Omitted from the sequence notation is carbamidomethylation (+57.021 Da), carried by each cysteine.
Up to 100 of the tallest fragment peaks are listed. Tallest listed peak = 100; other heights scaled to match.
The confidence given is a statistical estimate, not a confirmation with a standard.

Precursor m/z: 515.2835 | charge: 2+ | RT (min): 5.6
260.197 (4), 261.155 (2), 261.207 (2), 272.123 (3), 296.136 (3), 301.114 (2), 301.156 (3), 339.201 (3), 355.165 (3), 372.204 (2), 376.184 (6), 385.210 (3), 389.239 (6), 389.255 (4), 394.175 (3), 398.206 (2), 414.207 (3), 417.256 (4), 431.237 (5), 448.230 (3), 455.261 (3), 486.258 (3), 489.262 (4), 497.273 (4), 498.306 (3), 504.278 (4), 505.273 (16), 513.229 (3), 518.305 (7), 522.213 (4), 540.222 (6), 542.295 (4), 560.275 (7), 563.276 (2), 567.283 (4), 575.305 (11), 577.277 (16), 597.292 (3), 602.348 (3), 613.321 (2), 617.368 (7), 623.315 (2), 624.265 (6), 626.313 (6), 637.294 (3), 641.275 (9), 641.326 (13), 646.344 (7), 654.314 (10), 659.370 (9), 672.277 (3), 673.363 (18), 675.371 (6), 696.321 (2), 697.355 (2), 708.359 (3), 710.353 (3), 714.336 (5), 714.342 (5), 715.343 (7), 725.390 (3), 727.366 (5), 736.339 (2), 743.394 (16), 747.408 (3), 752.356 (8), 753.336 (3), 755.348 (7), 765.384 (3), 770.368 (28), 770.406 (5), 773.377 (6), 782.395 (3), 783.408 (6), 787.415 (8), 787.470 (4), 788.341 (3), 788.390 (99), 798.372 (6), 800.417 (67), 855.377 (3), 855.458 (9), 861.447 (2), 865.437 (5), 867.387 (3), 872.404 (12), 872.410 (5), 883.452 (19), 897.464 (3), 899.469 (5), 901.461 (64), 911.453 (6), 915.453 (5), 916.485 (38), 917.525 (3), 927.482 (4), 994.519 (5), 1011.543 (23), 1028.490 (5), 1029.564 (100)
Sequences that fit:
  KTGPAADELK, probability 99%
Calculated mass: 1028.5502 Da; Explained intensity: 41%; Bond coverage: 8 of 9; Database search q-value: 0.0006; Precursor neutral mass: 1028.552 Da
Annotated peaks: y2 = 260.197; y7++ = 372.204; y3 = 389.239; b5 = 455.261; y4-H2O = 486.258; y5 = 575.305; internal PAADEL = 597.292; b7-H2O = 623.315; b7 = 641.326; y6 = 646.344; y7-H2O = 725.390; y7 = 743.394; b8-H2O = 752.356; b8-NH3 = 753.336; b8 = 770.368; y8 = 800.417; a9 = 855.458; b9-H2O = 865.437; b9 = 883.452; y9 = 901.461; precursor = 1029.564
Apparently also in the isolation window: GVTGHEICR (2+, m/z 514.75): y3 = 448.230; y4 = 577.277; y5 = 714.336; y7 = 872.404

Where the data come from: Taxonomy: Adineta vaga. Conditions of this sample: material: whole animal soluble protein extract. For digestion, trypsin was used. Acquisition instrument: timsTOF Pro.